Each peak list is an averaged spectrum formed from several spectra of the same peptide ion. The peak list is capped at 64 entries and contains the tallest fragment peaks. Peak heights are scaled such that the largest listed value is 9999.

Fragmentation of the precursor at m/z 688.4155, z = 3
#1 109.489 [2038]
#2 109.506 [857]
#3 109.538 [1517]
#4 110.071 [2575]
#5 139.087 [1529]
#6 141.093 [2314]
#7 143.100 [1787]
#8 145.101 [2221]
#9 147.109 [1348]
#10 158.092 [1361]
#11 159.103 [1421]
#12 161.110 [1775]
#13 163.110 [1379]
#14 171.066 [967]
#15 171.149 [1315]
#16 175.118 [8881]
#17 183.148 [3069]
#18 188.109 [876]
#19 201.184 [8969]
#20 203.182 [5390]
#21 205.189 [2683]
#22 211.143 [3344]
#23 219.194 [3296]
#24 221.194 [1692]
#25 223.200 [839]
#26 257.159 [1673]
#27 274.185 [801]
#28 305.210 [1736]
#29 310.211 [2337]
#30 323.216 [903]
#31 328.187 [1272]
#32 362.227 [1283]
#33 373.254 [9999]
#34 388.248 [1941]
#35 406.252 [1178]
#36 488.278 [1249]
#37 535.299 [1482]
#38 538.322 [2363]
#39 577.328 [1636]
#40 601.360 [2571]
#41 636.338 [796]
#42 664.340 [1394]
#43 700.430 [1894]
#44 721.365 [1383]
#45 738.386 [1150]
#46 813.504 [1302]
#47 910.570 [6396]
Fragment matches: 175.118 = y1 +R, 274.185 = y2 +V, 373.254 = y3 +V, 488.278 = y4 +D, 601.360 = y5 +L, 700.430 = y6 +V, 813.504 = y7 +L, 910.570 = y8 +P, 406.252 = b1 +(itraq8)-T, 535.299 = b2 +E, 664.340 = b3 +E, 721.365 = b4 +G, 577.328 = b5²⁺ +K(itraq8), 158.092 = y1-NH3, 257.159 = y2-NH3, 636.338 = a3, 310.211 = internal PLV, 328.187 = internal VLD, 538.322 = internal PLVLD, 305.210 = intact tag
Likeliest peptide: (itraq8)-TEEGK(itraq8)PLVLDVVR
Estimated probability: 0.99
Monoisotopic mass: 2062.2248 Da; Order taken from the database: none

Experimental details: The origin of the sample is Arabidopsis thaliana. Spectra were acquired by HCD fragmentation.